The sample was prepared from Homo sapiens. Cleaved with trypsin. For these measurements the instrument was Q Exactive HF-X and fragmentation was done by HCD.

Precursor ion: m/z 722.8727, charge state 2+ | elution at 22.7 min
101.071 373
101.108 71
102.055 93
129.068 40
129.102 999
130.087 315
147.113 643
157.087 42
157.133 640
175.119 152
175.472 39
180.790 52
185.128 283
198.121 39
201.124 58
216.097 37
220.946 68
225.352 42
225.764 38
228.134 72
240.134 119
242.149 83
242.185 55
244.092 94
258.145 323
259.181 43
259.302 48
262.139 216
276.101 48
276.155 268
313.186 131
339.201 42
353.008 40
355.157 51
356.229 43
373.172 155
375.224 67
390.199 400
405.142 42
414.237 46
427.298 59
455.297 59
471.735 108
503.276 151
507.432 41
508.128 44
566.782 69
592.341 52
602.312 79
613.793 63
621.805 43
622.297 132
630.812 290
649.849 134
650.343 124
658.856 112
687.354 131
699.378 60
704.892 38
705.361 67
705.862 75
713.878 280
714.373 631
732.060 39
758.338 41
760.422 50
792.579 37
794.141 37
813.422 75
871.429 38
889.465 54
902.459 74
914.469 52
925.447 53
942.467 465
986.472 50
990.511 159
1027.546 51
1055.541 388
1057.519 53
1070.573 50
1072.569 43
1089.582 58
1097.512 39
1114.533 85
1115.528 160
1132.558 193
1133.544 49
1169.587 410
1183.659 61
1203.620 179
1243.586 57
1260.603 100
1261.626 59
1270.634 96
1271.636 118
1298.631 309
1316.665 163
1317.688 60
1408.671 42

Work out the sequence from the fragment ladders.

In neutral form, the 2+ precursor at m/z 722.8727 has a mass of 1443.731 Da.

y series, C-terminal end first, starting from the mass of water plus a proton (19.018):
y1 147.113: +128.095 = K
y2 276.155: +129.042 = E
y3 390.199: +114.044 = N
y4 503.276: +113.077 = L/I
y(n) 902.459: +399.183 = a gap that this step does not resolve
y(n) 1132.558: +230.099 = a gap that may be E + T, or M + V (this step gives no order)
y(n) 1260.603: +128.045 = Q
Last y -> MH+ (whole peptide): 184.14 = a gap that may be A + L/I (this step gives no order)

b ions: N-terminus first, starting mass one proton (1.007):
b2 185.128: +184.121 = a gap that may be A + L/I (this step gives no order)
b3 313.186: +128.058 = Q
b4 414.237: +101.051 = T
b6 699.378: +285.141 = a gap that may be E + R, or V + W (this step gives no order)
b7 813.422: +114.044 = N
b8 942.467: +129.045 = E
b9 1055.541: +113.074 = L/I
b10 1169.587: +114.046 = N
b11 1298.631: +129.044 = E
MH+ - H2O - last b ion: 128.10 = K

The complement of y 902.459 lies 129.05 from b 414.237: E
The complement of y 902.459 lies 156.09 from b 699.378: R

Combined: {184.121}QTERNELNEK. These steps give only the mass of each gap. Read L as L or I.

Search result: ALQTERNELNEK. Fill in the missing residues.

184.121 Da is AL, whose residues add up to 184.121.
Whole peptide: calculated 1443.732 Da, measured 1443.731.

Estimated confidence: confident
Assigned peaks: 129.10 [y1-H2O], 147.11 [y1], 157.13 [a2], 942.47 [b8], 1169.59 [b10], 390.20 [y3], 1055.54 [b9], 101.07 [imm. Q], 258.15 [y2-H2O], 130.09 [y1-NH3], 1298.63 [b11], 630.81 [y10 2+], 185.13 [b2], 276.16 [y2], 1132.56 [y9], 1115.53 [y9-NH3], 373.17 [y3-NH3], 503.28 [y4], 622.30 [y10-NH3 2+], 687.35 [y11 2+], 313.19 [b3], 1271.64 [a11 M+1], 471.74 [b8 2+], 1260.60 [y10], 1270.63 [a11], 244.09 [NE internal], 102.06 [imm. E], 242.15 [LQ internal], 813.42 [b7], 902.46 [y7], 228.13 [LN internal], 101.11 [imm. K], 566.78 [y9 2+], 699.38 [b6], 1243.59 [y10-NH3], 925.45 [b8-NH3], 914.47 [a8], 1027.55 [a9], 414.24 [b4], 621.81 [y10-H2O 2+], 216.10 [NE-CO internal]
Probably co-isolated: KLNVTEQEKIDK, 2+, precursor 722.90. Ions: 242.19 [b2], 262.14 [y2], 356.23 [b3], 375.22 [y3], 455.30 [b4], 760.42 [y6], 889.47 [y7], 990.51 [y8], 1089.58 [y9], 1183.66 [b10], 1203.62 [y10]